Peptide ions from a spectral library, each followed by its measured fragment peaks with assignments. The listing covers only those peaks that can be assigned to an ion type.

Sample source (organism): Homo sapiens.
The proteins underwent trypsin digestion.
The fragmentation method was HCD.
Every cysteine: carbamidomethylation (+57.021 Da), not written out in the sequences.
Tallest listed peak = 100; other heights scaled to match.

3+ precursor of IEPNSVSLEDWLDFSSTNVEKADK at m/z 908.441
120.081 65 imm. F
129.102 29 y1-H2O
147.112 21 y1
159.091 47 imm. W
184.108 18 int(PN-CO)
201.123 11 int(SL)
212.102 74 int(PN)
215.139 100 a2
243.133 67 b2
262.139 14 y2
281.124 22 int(PNS-H2O)
299.135 50 int(PNS)
333.176 24 y3
398.204 21 int(PNSV)
445.192 11 int(SLED)
461.272 24 y4
485.233 10 int(PNSVS)
590.314 24 y5
598.319 11 int(PNSVSL)
613.305 16 y11^2+
670.818 16 y12^2+
689.384 10 y6
727.359 27 b7
803.425 19 y7
820.397 15 y14^2+
827.731 32 y22^3+
877.915 14 y15^2+
904.471 19 y8
942.437 20 y16^2+
991.505 35 y9
998.979 19 y17^2+
1042.494 64 y18^2+
1078.537 58 y10
1092.032 13 y19^2+
1135.542 39 y20^2+
1192.567 23 y21^2+
1225.605 38 y11
1232.584 12 y22-NH3^2+
1241.096 36 y22^2+
1340.632 55 y12
1453.714 24 y13
1639.799 11 y14
Chance of being right: 99%

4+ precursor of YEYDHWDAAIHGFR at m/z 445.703
102.056 3 imm. E
110.072 44 imm. H
120.081 11 imm. F
136.076 100 imm. Y
158.093 2 y1-NH3
159.092 7 imm. W
175.119 9 y1
187.072 2 int(DA)
195.088 3 int(HG)
225.099 2 int(DH-CO)
251.150 3 int(IH)
253.093 6 int(DH)
258.109 2 int(DAA)
258.638 32 y4^2+
265.119 19 a2
293.113 4 b2
315.180 4 y5^2+
322.188 3 y2
324.147 3 int(HW)
350.699 2 y6^2+
379.209 28 y3
386.217 6 y7^2+
403.869 6 y10^3+
404.203 8 y10^3+ M+1
416.155 3 int(YDH)
439.171 2 int(DHW)
442.212 3 y11^3+
442.546 3 y11^3+ M+1
443.731 3 y8^2+
496.567 3 y12^3+
496.900 5 y12^3+ M+1
516.268 26 y4
528.258 4 y9-NH3^2+
536.768 2 y9^2+
537.271 3 y9^2+ M+1
629.352 6 y5
700.392 3 y6
771.425 3 y7
886.455 3 y8
Chance of being right: 99%